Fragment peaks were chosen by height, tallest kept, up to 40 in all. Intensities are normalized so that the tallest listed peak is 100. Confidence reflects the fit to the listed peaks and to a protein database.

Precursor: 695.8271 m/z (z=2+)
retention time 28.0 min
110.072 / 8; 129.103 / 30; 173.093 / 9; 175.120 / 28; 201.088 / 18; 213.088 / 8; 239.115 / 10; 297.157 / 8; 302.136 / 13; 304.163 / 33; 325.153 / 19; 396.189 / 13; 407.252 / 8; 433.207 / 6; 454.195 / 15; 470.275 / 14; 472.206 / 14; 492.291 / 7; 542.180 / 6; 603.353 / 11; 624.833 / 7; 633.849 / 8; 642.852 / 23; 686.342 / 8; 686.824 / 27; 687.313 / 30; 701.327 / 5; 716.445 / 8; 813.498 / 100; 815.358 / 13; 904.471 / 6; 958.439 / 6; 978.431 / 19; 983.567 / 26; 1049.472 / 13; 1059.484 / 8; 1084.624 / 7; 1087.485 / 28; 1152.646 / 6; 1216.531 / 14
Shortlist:
1. [Gln->pyro-Glu]-QNVAYNREEER, very high
Monoisotopic mass: 1389.6273 Da; Precursor error: +8.9 ppm; From protein: Receptor-interacting serine/threonine-protein kinase 1 (RIPK1, Q13546); Protein's organism: Homo sapiens; Neutral mass: 1389.640 Da
Annotation: 304.16 y2+; 687.31 p-NH3++; 1087.49 b9+; 175.12 y1+; 686.82 p-H2O++; 325.15 b3+; 978.43 y7-NH3+; 1216.53 b10+; 1049.47 y8-NH3+; 396.19 b4+; 297.16 a3+; 1059.48 a9+; 958.44 b8+; 433.21 y3+; 701.33 y5-NH3+

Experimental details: The sample under study is from Homo sapiens. Experimental condition: strain: HEK293T; material: cells; genotype: overexpression of Flag-tagged human RIPK1; treatment: anti-Flag pull-down of Flag-RIPK1; extract: anti-Flag immunoprecipitate, in-gel tryptic digest. The digesting enzyme was trypsin. Acquired on Orbitrap Fusion with HCD.